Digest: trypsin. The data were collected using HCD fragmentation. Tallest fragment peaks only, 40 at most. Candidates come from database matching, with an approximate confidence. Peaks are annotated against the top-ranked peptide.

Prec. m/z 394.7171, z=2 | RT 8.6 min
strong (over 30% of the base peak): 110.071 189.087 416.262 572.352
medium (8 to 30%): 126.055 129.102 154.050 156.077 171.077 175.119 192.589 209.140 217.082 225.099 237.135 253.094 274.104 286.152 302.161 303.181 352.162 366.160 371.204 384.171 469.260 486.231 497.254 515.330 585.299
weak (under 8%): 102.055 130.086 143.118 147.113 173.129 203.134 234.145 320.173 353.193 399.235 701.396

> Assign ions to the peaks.
y1 +R 175.119
y2 +Q 303.181
y3 +L 416.262
y4 +V 515.330
y5 +G 572.352
y6 +E 701.396
b2 +SE 217.082
b3 +G 274.104
y2-NH3 286.152
y3-NH3 399.235
a2 189.087
E immonium 102.055

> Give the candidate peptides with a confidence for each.
SEGVLQR [99%]

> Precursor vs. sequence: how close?
Error in ppm: +1.1 (calculated m/z 394.7167).

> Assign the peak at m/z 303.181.
The peak at m/z 303.181 is assigned to y2, which represents the last 2 residues (QR), charge 1+.

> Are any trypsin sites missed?
Zero missed sites.